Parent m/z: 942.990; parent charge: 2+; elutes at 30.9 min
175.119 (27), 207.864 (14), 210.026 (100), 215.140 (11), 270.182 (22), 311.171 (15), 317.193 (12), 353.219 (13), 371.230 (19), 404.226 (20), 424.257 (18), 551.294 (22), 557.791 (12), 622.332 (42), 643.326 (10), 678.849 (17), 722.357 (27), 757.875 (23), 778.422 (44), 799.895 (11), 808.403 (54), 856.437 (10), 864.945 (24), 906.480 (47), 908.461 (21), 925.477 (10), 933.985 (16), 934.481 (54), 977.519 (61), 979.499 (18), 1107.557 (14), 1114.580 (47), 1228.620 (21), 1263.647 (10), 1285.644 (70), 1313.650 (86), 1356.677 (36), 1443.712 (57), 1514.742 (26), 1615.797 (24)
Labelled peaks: 175.119: y1, 215.140: int. IT, 270.182: b3, 317.193: y3, 353.219: b4-H2O, 371.230: b4, 404.226: y4, 424.257: b5-H2O, 551.294: y5, 557.791: y11^2, 622.332: y6, 643.326: y13^2, 678.849: y14^2, 722.357: y15^2, 757.875: y16^2, 778.422: y8, 799.895: y17-NH3^2, 808.403: y17^2, 856.437: y18-NH3^2, 864.945: y18^2, 906.480: y9, 908.461: b10, 933.985: prec-H2O^2, 934.481: prec-NH3^2, 977.519: y10, 979.499: b11, 1107.557: b12, 1114.580: y11, 1228.620: y12, 1263.647: b14, 1285.644: y13, 1356.677: y14, 1443.712: y15, 1514.742: y16, 1615.797: y17
Proposed sequence: GVITASAGNHAQGVAFSAAR (secure)
Elemental formula: C80H129N27O26
Calculated mass: 1883.9602 Da
Bonds covered: 16 of 19
Order taken from the database: G1-V2, G13-V14

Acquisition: The sample was sourced from Burkholderia sp. H5.7(2011). The sample: strain: SRS-46; genome: SAMN08567954; material: cells; treatment: untreated (no uranium); dose: 0 µM uranium; time: 1 day; medium: 4 M medium with 0.04% yeast extract. Proteolysis was carried out with trypsin. Mass spectrometer: Q Exactive.